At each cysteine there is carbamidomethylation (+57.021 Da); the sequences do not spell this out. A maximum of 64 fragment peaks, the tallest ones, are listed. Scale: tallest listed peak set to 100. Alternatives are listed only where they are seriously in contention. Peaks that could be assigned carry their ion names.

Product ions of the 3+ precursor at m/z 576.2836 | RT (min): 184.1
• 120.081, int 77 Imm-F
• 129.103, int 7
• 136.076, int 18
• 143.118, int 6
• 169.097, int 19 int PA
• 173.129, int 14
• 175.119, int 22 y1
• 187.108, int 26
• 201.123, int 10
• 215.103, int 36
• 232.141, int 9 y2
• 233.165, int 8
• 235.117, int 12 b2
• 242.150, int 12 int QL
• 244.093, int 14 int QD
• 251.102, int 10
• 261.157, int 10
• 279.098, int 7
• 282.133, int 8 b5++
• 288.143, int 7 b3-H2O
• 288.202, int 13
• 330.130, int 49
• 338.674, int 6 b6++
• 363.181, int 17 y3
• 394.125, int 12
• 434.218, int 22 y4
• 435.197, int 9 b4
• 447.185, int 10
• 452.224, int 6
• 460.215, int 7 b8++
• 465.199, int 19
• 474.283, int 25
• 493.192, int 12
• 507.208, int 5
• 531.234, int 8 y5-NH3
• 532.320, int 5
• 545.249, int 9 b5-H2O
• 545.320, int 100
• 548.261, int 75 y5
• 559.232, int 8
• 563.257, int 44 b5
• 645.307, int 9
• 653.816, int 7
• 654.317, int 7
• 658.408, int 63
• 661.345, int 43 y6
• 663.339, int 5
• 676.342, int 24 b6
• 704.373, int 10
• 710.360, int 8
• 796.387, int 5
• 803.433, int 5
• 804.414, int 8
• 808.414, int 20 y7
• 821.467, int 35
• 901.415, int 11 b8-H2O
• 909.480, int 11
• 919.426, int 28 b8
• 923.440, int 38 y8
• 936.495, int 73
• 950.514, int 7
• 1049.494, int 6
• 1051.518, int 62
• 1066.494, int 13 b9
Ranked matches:
* HPAEQLQDFLNAMGR (prob. 99%)
Modifications: none
Calculated monoisotopic mass: 1725.8257 Da
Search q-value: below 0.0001
Further peaks fit a co-eluting peptide: VDDYIAWLR (2+, m/z 575.80): b2 215.10, y2 288.20, b3 330.13, y3 474.28, b4 493.19, y4 545.32, y5 658.41, y6 821.47, y7 936.50, y8 1051.52

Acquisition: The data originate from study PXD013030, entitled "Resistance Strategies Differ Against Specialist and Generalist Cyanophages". The sample: organism: Synechococcus; treatment: cyanophage infection. The peptides result from digestion with trypsin. Acquisition: HCD on Q Exactive.